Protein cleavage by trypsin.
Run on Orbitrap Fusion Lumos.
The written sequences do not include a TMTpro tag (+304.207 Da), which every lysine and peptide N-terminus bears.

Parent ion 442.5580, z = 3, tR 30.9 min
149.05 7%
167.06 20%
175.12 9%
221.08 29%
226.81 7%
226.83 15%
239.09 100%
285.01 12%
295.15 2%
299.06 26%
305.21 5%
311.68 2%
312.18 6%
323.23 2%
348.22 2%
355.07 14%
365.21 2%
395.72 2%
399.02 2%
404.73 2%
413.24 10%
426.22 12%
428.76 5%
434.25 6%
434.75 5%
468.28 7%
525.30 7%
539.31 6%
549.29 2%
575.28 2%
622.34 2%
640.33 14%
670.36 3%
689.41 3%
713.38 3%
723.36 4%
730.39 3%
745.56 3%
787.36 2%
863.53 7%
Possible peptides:
1. YGDM(ox)INHR: 99%
Molecular formula: C50[13C]7H89N15[15N]2O17S | Theoretical neutral mass: 1324.6519 Da | Precursor error: +0.2 ppm | Matched intensity: 20% | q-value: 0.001 | Residues the ladder does not order: none
Identified fragments: 175.12 y1; 312.18 y2; 426.22 y3; 539.31 y4; 468.28 b1; 525.30 b2; 640.33 b3; 787.36 b4; 295.15 y2-NH3; 622.34 y5-CH4SO; 723.36 b4-CH4SO; 305.21 intact tag